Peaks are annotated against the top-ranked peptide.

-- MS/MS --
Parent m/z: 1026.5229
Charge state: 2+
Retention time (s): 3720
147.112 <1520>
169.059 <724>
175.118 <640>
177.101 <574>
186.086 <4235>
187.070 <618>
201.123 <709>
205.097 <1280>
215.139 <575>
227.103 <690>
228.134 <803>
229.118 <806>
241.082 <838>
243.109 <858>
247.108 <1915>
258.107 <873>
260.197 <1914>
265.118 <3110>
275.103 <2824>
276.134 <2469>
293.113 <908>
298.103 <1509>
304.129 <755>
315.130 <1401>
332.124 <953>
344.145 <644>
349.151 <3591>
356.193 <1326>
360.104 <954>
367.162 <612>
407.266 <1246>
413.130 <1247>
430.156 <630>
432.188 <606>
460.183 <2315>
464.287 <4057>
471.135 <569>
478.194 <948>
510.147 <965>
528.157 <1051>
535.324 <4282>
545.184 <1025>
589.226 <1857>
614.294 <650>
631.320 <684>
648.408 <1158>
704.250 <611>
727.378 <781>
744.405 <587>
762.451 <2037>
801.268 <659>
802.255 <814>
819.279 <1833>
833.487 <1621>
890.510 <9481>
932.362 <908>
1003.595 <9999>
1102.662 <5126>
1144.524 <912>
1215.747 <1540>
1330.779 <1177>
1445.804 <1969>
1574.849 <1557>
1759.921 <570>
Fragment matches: 147.112 = y1 +K | 260.197 = y2 +L | 407.266 = y3 +F | 464.287 = y4 +G | 535.324 = y5 +A | 648.408 = y6 +I | 762.451 = y7 +N | 833.487 = y8 +A | 890.510 = y9 +G | 1003.595 = y10 +L | 1102.662 = y11 +V | 1215.747 = y12 +L | 1330.779 = y13 +N(+0.98) | 1445.804 = y14 +D | 1574.849 = y15 +E | 1759.921 = y17 +GQ | 293.113 = b2 +EY | 478.194 = b4 +GQ | 275.103 = b2-H2O | 332.124 = b3-H2O | 460.183 = b4-H2O | 589.226 = b5-H2O | 704.250 = b6-H2O | 819.279 = b7-H2O | 932.362 = b8-H2O | 1144.524 = b10-H2O | 265.118 = a2 | 177.101 = internal GF-CO | 186.086 = internal GQ | 201.123 = internal N(+0.98)L-CO | 205.097 = internal GF | 228.134 = internal NI | 229.118 = internal N(+0.98)L | 243.109 = internal GAN | 258.107 = internal QE | 276.134 = internal AGF | 315.130 = internal GQE | 344.145 = internal DN(+0.98)L | 349.151 = internal YGQ | 356.193 = internal LGAN | 360.104 = internal EDN(+0.98) | 430.156 = internal GQED
Putative peptide: EYGQEDN(+0.98)LVLGANIAGFLK
Estimated confidence: confident
Other contenders: n/a
Modifications: deamidation on N7; Formula: C92H142N22O31; Calculated mass: 2051.0211 Da; Mass error: +4.9 ppm; Intensity explained: 83%; Bond coverage: 16 of 18; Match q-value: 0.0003; Protein: Glutamate dehydrogenase (Cthe_0374, A3DCD3); Protein positions: 416-434; Observed mass: 2051.031 Da

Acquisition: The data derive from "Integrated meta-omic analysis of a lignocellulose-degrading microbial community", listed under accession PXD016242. Recorded for this sample: organism: SEM1b microbial consortium (Ruminiclostridium thermocellum, Coprothermobacter proteolyticus, Methanothermobacter thermautotrophicus and others); material: cells from culture; medium: spruce cellulose medium; time: 23 h. For digestion, trypsin was used. Mass spectrometer Q Exactive, fragmentation HCD.